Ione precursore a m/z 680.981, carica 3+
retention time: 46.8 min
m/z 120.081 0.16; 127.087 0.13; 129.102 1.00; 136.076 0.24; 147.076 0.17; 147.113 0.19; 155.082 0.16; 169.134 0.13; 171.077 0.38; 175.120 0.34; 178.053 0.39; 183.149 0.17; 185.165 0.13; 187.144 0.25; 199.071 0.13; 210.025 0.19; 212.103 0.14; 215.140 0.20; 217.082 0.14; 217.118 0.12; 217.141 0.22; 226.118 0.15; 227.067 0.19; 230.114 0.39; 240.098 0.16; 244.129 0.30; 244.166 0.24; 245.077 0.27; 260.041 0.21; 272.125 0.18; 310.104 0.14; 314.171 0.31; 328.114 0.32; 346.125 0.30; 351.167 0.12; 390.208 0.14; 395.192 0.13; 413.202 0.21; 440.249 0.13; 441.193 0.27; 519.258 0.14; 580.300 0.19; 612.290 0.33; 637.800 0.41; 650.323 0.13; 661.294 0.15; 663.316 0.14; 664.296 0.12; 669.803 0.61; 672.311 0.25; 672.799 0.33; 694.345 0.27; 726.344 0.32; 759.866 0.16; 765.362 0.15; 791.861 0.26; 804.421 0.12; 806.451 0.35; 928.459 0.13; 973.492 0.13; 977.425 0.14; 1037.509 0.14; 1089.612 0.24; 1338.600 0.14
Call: EDTIMLN(+0.98)GEGSKDM(+15.99)ISQR
Conf.: 99%
PTMs: deamidation on N7 and oxidation on M14
Calculated monoisotopic mass: 2039.9140 Da
Intensity explained: 36%
Precursor neutral mass: 2039.921 Da
Residues whose order the peaks leave open: E1-D2, G8-E9, G10-K12, M14-I15, S16-Q17
Peaks accounted for: 175.120 y(1), 217.082 a(2), 227.067 b(2)-H2O, 245.077 b(2), 328.114 b(3)-H2O, 346.125 b(3), 390.208 y(3), 441.193 b(4)-H2O, 519.258 y(9)^2, 612.290 y(11)^2, 637.800 y(12)-CH4SO^2, 650.323 y(5), 661.294 y(12)-NH3^2, 669.803 y(12)^2, 694.345 y(13)-CH4SO^2, 726.344 y(13)^2, 759.866 y(14)-CH4SO^2, 765.362 y(6), 791.861 y(14)^2, 1037.509 y(9), 1338.600 y(12)

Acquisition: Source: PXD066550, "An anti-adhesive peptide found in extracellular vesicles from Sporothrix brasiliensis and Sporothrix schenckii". Sample origin: Sporothrix sp. enzyme=trypsin. Spectra were acquired by HCD fragmentation; the instrument was Orbitrap Exploris 480.